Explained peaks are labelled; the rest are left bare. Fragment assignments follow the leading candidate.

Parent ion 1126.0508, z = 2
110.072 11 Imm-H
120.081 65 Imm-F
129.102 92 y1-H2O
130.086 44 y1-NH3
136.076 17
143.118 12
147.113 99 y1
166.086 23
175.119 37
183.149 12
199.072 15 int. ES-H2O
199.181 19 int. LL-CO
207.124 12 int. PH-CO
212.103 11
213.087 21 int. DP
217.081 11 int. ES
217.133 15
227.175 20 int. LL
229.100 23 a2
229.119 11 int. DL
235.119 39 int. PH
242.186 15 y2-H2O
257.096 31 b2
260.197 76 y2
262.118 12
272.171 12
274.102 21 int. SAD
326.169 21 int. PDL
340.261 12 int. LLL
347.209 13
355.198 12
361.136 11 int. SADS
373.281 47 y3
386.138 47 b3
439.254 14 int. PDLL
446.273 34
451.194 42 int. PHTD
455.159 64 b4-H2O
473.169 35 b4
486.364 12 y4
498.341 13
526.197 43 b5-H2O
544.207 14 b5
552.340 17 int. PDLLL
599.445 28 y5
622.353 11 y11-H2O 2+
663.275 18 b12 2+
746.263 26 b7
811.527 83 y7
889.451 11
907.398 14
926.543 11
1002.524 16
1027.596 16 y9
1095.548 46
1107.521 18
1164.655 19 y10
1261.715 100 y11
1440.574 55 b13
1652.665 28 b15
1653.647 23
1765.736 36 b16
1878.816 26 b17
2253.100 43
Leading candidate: C[+39.9949]IESADSPFPHTDPDLLLLK
Conf.: 75%
Competing matches: something else 25%

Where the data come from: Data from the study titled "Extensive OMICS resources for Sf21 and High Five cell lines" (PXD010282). The study's record names Spodoptera frugiperda and Trichoplusia ni. The protease here was trypsin. Note that fragments of known charge are reported as if singly charged.